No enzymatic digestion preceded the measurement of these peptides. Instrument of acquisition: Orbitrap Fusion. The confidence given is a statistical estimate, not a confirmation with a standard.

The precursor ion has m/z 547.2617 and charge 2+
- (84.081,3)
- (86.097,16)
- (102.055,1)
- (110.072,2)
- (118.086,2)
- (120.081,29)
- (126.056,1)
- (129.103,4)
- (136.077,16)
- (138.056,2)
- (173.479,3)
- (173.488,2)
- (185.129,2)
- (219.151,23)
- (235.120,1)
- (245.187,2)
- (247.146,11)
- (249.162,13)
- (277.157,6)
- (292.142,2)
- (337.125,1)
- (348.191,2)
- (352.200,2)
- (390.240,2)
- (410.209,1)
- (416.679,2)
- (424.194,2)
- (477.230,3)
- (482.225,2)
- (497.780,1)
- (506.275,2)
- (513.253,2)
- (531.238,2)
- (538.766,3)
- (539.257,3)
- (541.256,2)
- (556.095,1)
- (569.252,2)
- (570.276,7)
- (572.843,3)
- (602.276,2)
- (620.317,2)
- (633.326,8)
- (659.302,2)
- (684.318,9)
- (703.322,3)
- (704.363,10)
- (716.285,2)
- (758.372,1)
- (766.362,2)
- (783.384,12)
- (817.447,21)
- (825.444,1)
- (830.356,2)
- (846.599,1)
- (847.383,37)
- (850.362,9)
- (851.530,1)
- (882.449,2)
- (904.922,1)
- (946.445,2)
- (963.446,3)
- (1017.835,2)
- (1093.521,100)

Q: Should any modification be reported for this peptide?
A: Yes. Mods: oxidation on M8.

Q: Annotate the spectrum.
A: 513.253 -> y4, 570.276 -> y5 +G, 684.318 -> y6 +N, 847.383 -> y7 +Y, 424.194 -> y7(2+), 946.445 -> y8 +V, 247.146 -> b2 +FV, 410.209 -> b3 +Y, 352.200 -> y3-CH4SO, 506.275 -> y5-CH4SO, 620.317 -> y6-CH4SO, 783.384 -> y7-CH4SO, 830.356 -> y7-NH3, 882.449 -> y8-CH4SO, 219.151 -> a2, 1093.521 -> precursor, 292.142 -> GPH internal, 86.097 -> immonium L/I, 110.072 -> immonium H, 120.081 -> immonium F, 136.077 -> immonium Y

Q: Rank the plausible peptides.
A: {"FVYNGPHM[+15.9949]L": 0.99}